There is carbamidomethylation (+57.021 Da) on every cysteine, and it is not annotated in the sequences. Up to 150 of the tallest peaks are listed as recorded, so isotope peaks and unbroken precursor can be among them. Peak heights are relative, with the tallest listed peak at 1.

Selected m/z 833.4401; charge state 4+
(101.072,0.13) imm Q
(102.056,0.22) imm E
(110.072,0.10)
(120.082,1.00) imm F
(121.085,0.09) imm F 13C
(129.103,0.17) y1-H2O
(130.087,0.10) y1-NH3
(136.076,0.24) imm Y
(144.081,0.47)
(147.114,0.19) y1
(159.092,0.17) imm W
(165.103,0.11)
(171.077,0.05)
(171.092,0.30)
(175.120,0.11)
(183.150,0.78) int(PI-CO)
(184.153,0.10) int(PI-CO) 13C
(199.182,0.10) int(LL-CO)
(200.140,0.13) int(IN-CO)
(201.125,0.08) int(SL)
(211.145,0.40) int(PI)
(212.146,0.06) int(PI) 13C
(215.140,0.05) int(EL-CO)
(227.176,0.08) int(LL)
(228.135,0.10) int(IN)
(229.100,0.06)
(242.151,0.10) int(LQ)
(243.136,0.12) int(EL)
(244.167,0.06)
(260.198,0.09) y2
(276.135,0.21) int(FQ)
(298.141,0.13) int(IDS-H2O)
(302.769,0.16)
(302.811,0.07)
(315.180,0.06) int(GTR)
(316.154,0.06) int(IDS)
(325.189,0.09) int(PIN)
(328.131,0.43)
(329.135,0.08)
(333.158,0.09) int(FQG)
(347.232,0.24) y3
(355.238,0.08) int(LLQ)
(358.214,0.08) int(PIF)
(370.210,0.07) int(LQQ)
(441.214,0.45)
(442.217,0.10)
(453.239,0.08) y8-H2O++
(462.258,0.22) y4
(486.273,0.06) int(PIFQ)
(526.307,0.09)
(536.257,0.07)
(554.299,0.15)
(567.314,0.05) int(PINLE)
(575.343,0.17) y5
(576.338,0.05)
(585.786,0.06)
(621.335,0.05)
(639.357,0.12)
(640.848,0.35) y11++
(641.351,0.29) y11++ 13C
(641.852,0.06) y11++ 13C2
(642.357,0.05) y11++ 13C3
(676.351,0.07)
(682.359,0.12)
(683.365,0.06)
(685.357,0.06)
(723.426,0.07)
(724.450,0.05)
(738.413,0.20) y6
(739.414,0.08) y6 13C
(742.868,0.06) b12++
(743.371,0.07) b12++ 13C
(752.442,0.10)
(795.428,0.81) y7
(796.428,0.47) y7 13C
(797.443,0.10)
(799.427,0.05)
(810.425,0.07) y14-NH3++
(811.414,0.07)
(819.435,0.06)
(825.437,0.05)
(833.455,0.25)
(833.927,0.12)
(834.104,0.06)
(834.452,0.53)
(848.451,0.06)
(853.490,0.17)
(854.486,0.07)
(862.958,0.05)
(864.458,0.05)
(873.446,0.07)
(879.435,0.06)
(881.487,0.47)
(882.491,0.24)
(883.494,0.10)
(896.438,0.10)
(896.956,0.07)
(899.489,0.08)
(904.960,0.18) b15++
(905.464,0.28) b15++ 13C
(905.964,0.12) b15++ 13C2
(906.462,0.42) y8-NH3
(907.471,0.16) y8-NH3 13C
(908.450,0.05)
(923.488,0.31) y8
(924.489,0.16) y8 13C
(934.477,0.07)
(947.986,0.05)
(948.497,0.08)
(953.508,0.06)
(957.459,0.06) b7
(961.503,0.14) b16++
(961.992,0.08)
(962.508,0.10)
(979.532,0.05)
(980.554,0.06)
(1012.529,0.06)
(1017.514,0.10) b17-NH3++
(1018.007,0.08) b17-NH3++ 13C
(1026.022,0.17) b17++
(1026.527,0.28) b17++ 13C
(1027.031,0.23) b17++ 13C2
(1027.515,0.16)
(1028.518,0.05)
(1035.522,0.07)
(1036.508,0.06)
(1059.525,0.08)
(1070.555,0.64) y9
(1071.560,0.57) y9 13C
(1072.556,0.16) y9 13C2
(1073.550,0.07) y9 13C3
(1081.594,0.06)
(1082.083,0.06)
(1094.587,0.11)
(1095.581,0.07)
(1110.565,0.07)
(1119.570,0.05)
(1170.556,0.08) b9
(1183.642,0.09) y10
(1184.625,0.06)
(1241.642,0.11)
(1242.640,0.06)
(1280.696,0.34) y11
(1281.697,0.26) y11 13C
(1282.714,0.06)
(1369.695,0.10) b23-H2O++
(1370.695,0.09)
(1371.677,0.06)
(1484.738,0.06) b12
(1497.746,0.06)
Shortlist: {"[+27.9949]-WELLQQMNVGTRPINLEPIFQGYIDSLK": "65%"}
Neutral mass: 3329.731 Da

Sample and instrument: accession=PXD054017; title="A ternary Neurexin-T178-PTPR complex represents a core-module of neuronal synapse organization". The study's record names Mus musculus and Rattus norvegicus. Digest: trypsin. MS/MS fragmentation: HCD.